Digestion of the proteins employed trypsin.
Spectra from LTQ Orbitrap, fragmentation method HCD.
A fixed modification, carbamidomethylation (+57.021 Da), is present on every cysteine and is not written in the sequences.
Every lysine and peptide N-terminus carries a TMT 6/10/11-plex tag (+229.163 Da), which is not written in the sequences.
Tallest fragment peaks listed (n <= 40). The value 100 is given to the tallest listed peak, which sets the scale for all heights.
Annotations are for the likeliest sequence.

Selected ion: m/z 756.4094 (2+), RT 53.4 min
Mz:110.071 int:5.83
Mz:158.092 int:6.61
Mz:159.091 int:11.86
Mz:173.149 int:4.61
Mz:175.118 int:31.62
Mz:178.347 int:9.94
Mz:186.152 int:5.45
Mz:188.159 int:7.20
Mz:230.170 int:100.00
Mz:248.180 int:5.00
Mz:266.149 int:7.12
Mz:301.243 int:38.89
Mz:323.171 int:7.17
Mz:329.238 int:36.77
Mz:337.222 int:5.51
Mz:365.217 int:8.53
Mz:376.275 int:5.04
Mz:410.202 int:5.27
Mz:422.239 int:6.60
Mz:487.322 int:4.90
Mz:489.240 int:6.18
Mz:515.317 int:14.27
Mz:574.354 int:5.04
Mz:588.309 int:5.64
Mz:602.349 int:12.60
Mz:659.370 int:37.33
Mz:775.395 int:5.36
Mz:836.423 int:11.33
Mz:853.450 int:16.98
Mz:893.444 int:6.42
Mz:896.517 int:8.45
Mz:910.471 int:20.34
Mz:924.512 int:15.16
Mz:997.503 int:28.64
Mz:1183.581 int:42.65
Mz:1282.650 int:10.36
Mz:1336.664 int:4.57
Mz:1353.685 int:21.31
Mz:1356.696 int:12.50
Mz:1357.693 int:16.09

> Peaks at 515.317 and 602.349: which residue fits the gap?
Subtraction gives 87.032, which matches the residue mass of serine (S) (87.032).

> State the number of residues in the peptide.
Number of residues: 12.

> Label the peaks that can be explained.
175.118 y1 +R | 489.240 y4 +GQE | 588.309 y5 +V | 853.450 y8 +PPA | 910.471 y9 +G | 997.503 y10 +S | 1183.581 y11 +W | 329.238 b1 +V | 515.317 b2 +W | 602.349 b3 +S | 659.370 b4 +G | 924.512 b7 +PPA | 158.092 y1-NH3 | 836.423 y8-NH3 | 893.444 y9-NH3 | 301.243 a1 | 487.322 a2 | 574.354 a3 | 896.517 a7 | 266.149 internal PPA | 323.171 internal GPPA | 365.217 internal PPAV | 422.239 internal PPAVG | 159.091 Imm-W | 230.170 tag ion

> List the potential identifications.
VWSGPPAVGQER [0.99]

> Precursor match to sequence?
The computed m/z is 756.4120; the error is therefore -3.5 ppm.

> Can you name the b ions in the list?
b1, b2, b3, b4 and b7.